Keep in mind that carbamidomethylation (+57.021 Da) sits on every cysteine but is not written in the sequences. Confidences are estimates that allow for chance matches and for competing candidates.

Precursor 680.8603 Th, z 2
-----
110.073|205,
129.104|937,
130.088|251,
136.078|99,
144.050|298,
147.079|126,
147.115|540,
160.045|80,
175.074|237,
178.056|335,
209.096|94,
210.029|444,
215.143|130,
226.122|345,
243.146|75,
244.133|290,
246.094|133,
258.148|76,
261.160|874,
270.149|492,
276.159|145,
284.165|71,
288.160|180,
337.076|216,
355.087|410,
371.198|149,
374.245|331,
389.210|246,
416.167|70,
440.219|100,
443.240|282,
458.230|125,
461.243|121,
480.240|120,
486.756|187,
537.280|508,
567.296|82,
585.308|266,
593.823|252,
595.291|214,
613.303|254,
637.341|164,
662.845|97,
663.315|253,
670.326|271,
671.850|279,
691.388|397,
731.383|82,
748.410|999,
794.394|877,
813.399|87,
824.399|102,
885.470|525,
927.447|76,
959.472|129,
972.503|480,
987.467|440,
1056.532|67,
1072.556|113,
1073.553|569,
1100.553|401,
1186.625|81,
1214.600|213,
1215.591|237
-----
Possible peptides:
1. SSITSHGPGYLNK (confidence 0.99)
Chemical formula: C59H93N17O20
Theoretical neutral mass: 1359.6783 Da
Error: +20.4 ppm
Intensity explained: 72%
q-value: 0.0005
Precursor neutral mass: 1359.706 Da
Termini: one end was not made by the enzyme
Order not fixed by the main ion series: P8-G9
Interpreted peaks:
-----
110.073|205 Imm-H,
129.104|937 y1-H2O,
130.088|251 y1-NH3,
136.078|99 Imm-Y,
144.050|298 unassigned,
147.079|126 a2,
147.115|540 y1,
160.045|80 unassigned,
175.074|237 b2,
178.056|335 unassigned,
209.096|94 unassigned,
210.029|444 unassigned,
215.143|130 int(IT),
226.122|345 unassigned,
243.146|75 unassigned,
244.133|290 y2-NH3,
246.094|133 unassigned,
258.148|76 unassigned,
261.160|874 y2,
270.149|492 b3-H2O,
276.159|145 unassigned,
284.165|71 unassigned,
288.160|180 b3,
337.076|216 unassigned,
355.087|410 unassigned,
371.198|149 b4-H2O,
374.245|331 y3,
389.210|246 b4,
416.167|70 unassigned,
440.219|100 unassigned,
443.240|282 y8++,
458.230|125 b5-H2O,
461.243|121 unassigned,
480.240|120 unassigned,
486.756|187 y9++,
537.280|508 y10++,
567.296|82 unassigned,
585.308|266 y11-NH3++,
593.823|252 y11++,
595.291|214 b6-H2O,
613.303|254 b6,
637.341|164 y12++,
662.845|97 unassigned,
663.315|253 unassigned,
670.326|271 b7,
671.850|279 prec-H2O++,
691.388|397 y6,
731.383|82 y7-NH3,
748.410|999 y7,
794.394|877 unassigned,
813.399|87 unassigned,
824.399|102 b9,
885.470|525 y8,
927.447|76 unassigned,
959.472|129 a10,
972.503|480 y9,
987.467|440 b10,
1056.532|67 y10-NH3,
1072.556|113 a11,
1073.553|569 y10,
1100.553|401 b11,
1186.625|81 unassigned,
1214.600|213 b12,
1215.591|237 unassigned
-----

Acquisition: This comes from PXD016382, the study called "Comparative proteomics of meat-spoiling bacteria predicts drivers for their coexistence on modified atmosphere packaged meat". The sample: material: bacterial cells; medium: meat simulation medium; time: exponential growth phase. Cleaved with trypsin. Peptides were fragmented with HCD and the spectra were recorded on Q Exactive HF-X.